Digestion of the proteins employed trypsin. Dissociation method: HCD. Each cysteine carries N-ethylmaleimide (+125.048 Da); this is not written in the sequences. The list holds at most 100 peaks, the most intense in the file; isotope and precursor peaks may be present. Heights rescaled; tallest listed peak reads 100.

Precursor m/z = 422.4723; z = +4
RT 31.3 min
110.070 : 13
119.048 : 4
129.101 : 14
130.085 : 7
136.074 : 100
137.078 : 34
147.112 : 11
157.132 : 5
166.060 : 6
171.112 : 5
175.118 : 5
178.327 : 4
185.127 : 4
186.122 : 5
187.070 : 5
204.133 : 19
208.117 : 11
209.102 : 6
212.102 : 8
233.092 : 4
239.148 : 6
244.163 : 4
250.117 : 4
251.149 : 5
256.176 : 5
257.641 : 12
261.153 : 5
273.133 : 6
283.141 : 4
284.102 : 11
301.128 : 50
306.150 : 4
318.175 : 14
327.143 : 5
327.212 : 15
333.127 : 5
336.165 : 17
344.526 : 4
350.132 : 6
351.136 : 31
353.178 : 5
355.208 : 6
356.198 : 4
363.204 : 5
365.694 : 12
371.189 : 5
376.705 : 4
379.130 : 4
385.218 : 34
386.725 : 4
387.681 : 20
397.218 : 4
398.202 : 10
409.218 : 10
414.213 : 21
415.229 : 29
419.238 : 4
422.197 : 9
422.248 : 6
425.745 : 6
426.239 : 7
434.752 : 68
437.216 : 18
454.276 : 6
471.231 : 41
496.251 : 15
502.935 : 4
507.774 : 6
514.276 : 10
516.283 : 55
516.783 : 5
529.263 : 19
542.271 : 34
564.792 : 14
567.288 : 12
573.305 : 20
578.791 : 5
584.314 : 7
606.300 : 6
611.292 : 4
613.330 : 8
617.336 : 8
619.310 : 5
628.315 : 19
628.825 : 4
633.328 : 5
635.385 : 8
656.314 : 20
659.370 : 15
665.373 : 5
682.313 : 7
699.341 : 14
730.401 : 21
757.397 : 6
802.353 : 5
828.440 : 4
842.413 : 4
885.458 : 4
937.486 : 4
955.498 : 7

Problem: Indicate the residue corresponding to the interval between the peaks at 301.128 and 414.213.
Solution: With a residue mass of 113.084, leucine or isoleucine (L/I) matches the gap of 113.085.

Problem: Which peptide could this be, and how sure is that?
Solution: YHLGANYVRPTPNGK
Estimated confidence: almost certain, 99%

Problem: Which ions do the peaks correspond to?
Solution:
immonium H 110.07
y1-H2O+ 129.10
y1-NH3+ 130.09
immonium Y 136.07
y1+ 147.11
internal-LG 171.11
y2-H2O+ 186.12
y2+ 204.13
y4++ 208.12
internal-PN 212.10
internal-HL 251.15
internal-VR 256.18
a2+ 273.13
b2+ 301.13
y3+ 318.18
y9+++ 344.53
internal-RPT 355.21
y7-NH3++ 376.71
y7++ 385.22
y4-H2O+ 397.22
y4-NH3+ 398.20
b3+ 414.21
y4+ 415.23
internal-YVR 419.24
y8-H2O++ 425.75
y8-NH3++ 426.24
y8++ 434.75
internal-VRPT 454.28
b4+ 471.23
y9-NH3++ 507.77
a5+ 514.28
y5+ 516.28
b9-NH3++ 529.26
b5+ 542.27
y10-NH3++ 564.79
y10++ 573.31
y6+ 613.33
b11-NH3++ 628.32
y12-NH3++ 628.83
b6+ 656.31
b7-NH3+ 802.35

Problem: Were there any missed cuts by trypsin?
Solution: The peptide contains none.

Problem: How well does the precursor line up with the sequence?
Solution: The calculated m/z equals 422.4732; accordingly, the error equals -2.2 ppm.

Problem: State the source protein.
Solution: 2-oxoglutarate dehydrogenase, mitochondrial (Rt10032_c10g4322, A0A511KK61, Rhodotorula toruloides), residues 590 to 604; number of other genes with the same peptide: 3.

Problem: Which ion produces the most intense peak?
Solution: It is immonium Y at m/z 136.074: the immonium ion of tyrosine.